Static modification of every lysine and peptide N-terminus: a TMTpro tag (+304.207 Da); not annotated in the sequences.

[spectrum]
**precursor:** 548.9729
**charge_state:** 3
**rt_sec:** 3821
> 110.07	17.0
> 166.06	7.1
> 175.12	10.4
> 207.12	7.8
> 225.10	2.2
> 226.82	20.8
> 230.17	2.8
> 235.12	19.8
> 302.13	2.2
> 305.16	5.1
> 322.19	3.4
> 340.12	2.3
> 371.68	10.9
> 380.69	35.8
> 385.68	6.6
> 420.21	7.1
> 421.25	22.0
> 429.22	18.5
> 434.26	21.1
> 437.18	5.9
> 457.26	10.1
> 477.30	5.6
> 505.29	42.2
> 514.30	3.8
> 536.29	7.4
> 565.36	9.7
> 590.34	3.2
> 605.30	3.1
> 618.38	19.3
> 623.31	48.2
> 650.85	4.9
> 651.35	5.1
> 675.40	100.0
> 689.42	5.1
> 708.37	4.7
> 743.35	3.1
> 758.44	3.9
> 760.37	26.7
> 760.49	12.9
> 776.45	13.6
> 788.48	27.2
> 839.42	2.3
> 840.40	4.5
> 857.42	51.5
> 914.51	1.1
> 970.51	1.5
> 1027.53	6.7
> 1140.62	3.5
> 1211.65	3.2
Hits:
#1 EALGLPHSDVFR | 0.99
PTMs: only the fixed ones; Formula: C68[13C]7H118N18[15N]2O21; Theoretical neutral mass: 1643.8956 Da; Bonds covered: 11 of 11; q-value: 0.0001; Observed mass: 1643.897 Da; Residues whose order the peaks leave open: none
Matched peaks:
175.12  y1
322.19  y2
421.25  y3
536.29  y4
623.31  y5
760.37  y6
380.69  y6^2
857.42  y7
429.22  y7^2
970.51  y8
1027.53  y9
1140.62  y10
1211.65  y11
434.26  b1
505.29  b2
618.38  b3
675.40  b4
788.48  b5
305.16  y2-17
605.30  y5-18
743.35  y6-17
371.68  y6-18^2
839.42  y7-18
840.40  y7-17
420.21  y7-18^2
477.30  a2
760.49  a5
207.12  PH-28 internal
225.10  HS internal
235.12  PH internal
302.13  SDV internal
340.12  HSD internal
437.18  PHSD internal
110.07  imm. H

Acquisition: Proteins were digested with trypsin. The instrument in this experiment was Orbitrap Fusion Lumos.